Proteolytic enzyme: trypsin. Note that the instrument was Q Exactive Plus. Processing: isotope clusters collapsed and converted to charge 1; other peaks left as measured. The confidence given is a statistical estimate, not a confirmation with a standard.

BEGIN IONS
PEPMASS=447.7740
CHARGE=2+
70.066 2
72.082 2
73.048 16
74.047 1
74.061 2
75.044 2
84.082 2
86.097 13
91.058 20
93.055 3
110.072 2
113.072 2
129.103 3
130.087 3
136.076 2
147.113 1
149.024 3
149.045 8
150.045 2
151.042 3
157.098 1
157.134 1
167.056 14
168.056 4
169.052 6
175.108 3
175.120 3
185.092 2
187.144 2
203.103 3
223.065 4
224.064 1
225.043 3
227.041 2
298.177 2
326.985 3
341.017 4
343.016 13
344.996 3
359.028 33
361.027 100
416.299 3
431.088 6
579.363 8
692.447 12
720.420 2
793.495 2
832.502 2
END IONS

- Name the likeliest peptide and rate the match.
  TTLYLKR
Estimated probability: 99%

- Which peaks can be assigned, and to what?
  74.06 (a1); 84.08 (immonium K-17); 86.10 (immonium L/I); 136.08 (immonium Y); 175.11 (a2); 175.12 (y1); 185.09 (b2-18); 203.10 (b2); 298.18 (b3-18); 416.30 (y3); 579.36 (y4); 692.45 (y5); 793.50 (y6)

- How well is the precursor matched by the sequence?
  Against the calculated m/z of 447.7740, the error is 0.0 ppm.

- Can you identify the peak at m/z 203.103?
  It is b2 at m/z 203.103: the first 2 residues (TT), charge 1+.

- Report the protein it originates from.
  Tryptophan synthase beta chain (trpB, A0AB37VIP6), residues 71 to 77; the same sequence is also encoded elsewhere (other genes: 1).